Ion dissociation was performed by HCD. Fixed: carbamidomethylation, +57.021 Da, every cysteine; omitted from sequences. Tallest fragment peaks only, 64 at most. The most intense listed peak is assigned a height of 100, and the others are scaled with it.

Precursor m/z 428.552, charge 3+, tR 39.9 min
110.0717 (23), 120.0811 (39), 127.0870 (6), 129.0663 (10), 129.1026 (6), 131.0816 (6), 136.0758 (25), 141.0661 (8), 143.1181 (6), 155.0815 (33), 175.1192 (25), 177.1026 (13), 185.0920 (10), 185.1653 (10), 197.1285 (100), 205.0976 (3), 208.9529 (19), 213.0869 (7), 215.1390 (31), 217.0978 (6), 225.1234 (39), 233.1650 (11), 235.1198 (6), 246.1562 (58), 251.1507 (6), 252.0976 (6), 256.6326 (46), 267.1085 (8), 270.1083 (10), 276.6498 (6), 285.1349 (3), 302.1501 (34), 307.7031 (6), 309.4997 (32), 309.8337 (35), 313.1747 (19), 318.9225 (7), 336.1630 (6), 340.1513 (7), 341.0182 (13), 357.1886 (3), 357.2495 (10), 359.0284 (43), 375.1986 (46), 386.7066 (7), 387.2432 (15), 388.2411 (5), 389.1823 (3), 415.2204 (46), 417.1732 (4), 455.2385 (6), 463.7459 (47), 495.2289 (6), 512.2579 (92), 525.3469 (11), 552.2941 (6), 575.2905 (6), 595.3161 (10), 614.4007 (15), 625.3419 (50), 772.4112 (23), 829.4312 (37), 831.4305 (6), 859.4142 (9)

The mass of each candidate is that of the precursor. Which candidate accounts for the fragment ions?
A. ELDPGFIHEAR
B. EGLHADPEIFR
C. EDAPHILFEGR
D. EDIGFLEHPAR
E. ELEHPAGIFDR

It's A: ELDPGFIHEAR. Matched b and y ions: 12 for A, 1 for B, 1 for C, 3 for D and 1 for E.

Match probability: 0.99
Fragment matches:
175.12,y1
246.16,y2
375.20,y3
512.26,y4
256.63,y4^2
625.34,y5
313.17,y5^2
772.41,y6
386.71,y6^2
829.43,y7
415.22,y7^2
463.75,y8^2
309.50,y8^3
357.19,y3-H2O
495.23,y4-NH3
225.12,b2-H2O
340.15,b3-H2O
215.14,a2
127.09,PG-CO internal
155.08,PG internal
177.10,GF-CO internal
185.09,DP-CO internal
205.10,GF internal
213.09,DP internal
251.15,IH internal
267.11,HE internal
270.11,DPG internal
302.15,PGF internal
455.24,GFIH internal
552.29,PGFIH internal
110.07,imm. H
120.08,imm. F
309.83,y8^3 isotope